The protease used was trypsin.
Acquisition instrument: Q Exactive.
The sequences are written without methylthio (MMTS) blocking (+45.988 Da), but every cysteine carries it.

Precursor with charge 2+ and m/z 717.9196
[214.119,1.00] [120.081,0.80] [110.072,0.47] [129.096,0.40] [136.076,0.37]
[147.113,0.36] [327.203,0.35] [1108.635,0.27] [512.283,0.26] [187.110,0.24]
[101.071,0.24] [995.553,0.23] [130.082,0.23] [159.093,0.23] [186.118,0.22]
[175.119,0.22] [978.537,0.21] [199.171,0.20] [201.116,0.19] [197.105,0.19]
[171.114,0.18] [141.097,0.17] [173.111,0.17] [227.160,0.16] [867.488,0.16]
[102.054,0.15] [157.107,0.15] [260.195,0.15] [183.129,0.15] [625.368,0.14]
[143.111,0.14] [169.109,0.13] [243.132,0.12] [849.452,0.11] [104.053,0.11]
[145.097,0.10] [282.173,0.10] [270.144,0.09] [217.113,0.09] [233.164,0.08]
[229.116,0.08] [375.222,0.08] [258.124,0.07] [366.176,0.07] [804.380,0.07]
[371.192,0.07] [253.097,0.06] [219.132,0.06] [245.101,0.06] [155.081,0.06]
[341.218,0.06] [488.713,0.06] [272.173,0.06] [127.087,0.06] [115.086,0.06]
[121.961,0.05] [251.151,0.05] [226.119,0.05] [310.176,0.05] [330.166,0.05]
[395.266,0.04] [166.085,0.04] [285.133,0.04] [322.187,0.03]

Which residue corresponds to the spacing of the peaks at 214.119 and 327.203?
The residue mass of leucine or isoleucine (L/I) is 113.084, which matches the gap of 113.084.

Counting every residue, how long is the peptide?
Residue count: 12.

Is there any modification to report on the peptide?
None.

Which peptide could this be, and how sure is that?
VNLLQELLHDLK
Estimated confidence: confident, 99%

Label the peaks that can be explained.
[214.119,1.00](b2) [120.081,0.80](unassigned) [110.072,0.47](imm. H) [129.096,0.40](unassigned) [136.076,0.37](unassigned)
[147.113,0.36](y1) [327.203,0.35](b3) [1108.635,0.27](y9) [512.283,0.26](y4) [187.110,0.24](unassigned)
[101.071,0.24](imm. Q) [995.553,0.23](y8) [130.082,0.23](unassigned) [159.093,0.23](unassigned) [186.118,0.22](unassigned)
[175.119,0.22](unassigned) [978.537,0.21](y8-NH3) [199.171,0.20](unassigned) [201.116,0.19](unassigned) [197.105,0.19](unassigned)
[171.114,0.18](unassigned) [141.097,0.17](unassigned) [173.111,0.17](unassigned) [227.160,0.16](unassigned) [867.488,0.16](y7)
[102.054,0.15](imm. E) [157.107,0.15](unassigned) [260.195,0.15](y2) [183.129,0.15](unassigned) [625.368,0.14](y5)
[143.111,0.14](unassigned) [169.109,0.13](unassigned) [243.132,0.12](unassigned) [849.452,0.11](unassigned) [104.053,0.11](unassigned)
[145.097,0.10](unassigned) [282.173,0.10](unassigned) [270.144,0.09](unassigned) [217.113,0.09](unassigned) [233.164,0.08](unassigned)
[229.116,0.08](unassigned) [375.222,0.08](y3) [258.124,0.07](unassigned) [366.176,0.07](int(LHD)) [804.380,0.07](unassigned)
[371.192,0.07](int(LQE)) [253.097,0.06](unassigned) [219.132,0.06](unassigned) [245.101,0.06](unassigned) [155.081,0.06](unassigned)
[341.218,0.06](int(NLL)) [488.713,0.06](unassigned) [272.173,0.06](unassigned) [127.087,0.06](unassigned) [115.086,0.06](unassigned)
[121.961,0.05](unassigned) [251.151,0.05](unassigned) [226.119,0.05](unassigned) [310.176,0.05](b3-NH3) [330.166,0.05](unassigned)
[395.266,0.04](unassigned) [166.085,0.04](unassigned) [285.133,0.04](unassigned) [322.187,0.03](unassigned)

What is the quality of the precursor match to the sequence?
The calculated m/z equals 717.9194; accordingly, the error equals +0.3 ppm.